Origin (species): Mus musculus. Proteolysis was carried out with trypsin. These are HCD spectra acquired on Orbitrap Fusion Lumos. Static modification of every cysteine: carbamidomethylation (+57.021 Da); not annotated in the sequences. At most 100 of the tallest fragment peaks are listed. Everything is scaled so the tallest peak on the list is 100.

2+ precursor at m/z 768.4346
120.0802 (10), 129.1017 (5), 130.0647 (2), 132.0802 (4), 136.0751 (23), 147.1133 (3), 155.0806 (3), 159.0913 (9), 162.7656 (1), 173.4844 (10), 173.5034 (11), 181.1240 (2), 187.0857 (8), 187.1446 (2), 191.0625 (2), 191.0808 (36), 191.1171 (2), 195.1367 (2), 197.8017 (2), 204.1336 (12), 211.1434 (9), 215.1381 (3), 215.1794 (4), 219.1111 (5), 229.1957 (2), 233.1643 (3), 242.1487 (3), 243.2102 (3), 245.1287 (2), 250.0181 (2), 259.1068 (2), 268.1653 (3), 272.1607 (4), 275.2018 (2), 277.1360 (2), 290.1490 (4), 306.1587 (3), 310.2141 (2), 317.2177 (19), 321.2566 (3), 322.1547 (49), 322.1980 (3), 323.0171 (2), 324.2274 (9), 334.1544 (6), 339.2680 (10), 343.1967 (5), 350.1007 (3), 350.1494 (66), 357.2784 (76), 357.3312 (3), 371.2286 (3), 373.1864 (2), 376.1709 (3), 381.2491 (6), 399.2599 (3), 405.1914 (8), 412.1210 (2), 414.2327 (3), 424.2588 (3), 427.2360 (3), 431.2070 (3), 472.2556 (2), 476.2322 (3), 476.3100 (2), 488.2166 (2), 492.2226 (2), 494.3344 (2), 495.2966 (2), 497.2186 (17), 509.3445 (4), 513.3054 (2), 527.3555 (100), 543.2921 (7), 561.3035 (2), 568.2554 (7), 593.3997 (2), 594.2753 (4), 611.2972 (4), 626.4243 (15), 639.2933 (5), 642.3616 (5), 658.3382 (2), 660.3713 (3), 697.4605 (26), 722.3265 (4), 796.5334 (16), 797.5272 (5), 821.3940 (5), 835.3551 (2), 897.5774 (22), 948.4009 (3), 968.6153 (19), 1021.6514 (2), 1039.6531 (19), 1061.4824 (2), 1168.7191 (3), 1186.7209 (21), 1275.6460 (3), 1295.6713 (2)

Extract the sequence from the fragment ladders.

The precursor at m/z 768.4346 with charge 2+ has a neutral mass of 1534.855 Da.

Start at 19.018 (water plus a proton) and follow the y series from the C-terminus:
y1 147.1133: +128.0955 = K
y2 204.1336: +57.0203 = G
y3 317.2177: +113.0841 = L/I
y5 527.3555: +210.1378 = a gap consistent with L/I + P
y6 626.4243: +99.0688 = V
y7 697.4605: +71.0362 = A
y8 796.5334: +99.0729 = V
y9 897.5774: +101.0440 = T
y10 968.6153: +71.0379 = A
y11 1039.6531: +71.0378 = A
y12 1186.7209: +147.0678 = F
What is left from the last y ion to MH+: 349.14 = a gap consistent with W + Y

b ions in order from the N-terminus, measured from a proton (1.007):
b2 350.1494: +349.1421 = a gap consistent with W + Y
b3 497.2186: +147.0692 = F
b4 568.2554: +71.0368 = A
b5 639.2933: +71.0379 = A

What the steps support is <349.1421>FAATVAV<210.1378>LGK; they leave the rest open. L = Leu or Ile.

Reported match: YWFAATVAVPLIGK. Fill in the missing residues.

YW accounts for the 349.1421 gap (calc. 349.143).
PL accounts for the 210.1378 gap (calc. 210.137).
Its calculated mass is 1534.855 Da, and the precursor gives 1534.855.

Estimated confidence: 99%
What each peak is: 527.3555 [y5]; 350.1494 [b2]; 322.1547 [a2]; 697.4605 [y7]; 136.0751 [imm. Y]; 897.5774 [y9]; 1186.7209 [y12]; 968.6153 [y10]; 317.2177 [y3]; 1039.6531 [y11]; 497.2186 [b3]; 796.5334 [y8]; 626.4243 [y6]; 204.1336 [y2]; 120.0802 [imm. F]; 324.2274 [internal PLI]; 159.0913 [imm. W]; 211.1434 [internal PL]; 405.1914 [internal WFA]; 568.2554 [b4]; 381.2491 [internal AVPL]; 334.1544 [internal WF]; 639.2933 [b5]; 219.1111 [internal FA]; 821.3940 [b7-18]; 343.1967 [internal AATV]; 129.1017 [y1-18]; 290.1490 [internal FAA]; 722.3265 [b6-18]; 272.1607 [internal ATV]; 611.2972 [a5]; 306.1587 [internal WF-28]; 147.1133 [y1]; 268.1653 [internal AVP]; 371.2286 [internal TVAV]; 1168.7191 [y12-18]; 476.2322 [internal WFAA]; 191.1171 [internal FA-28]; 310.2141 [internal VPL]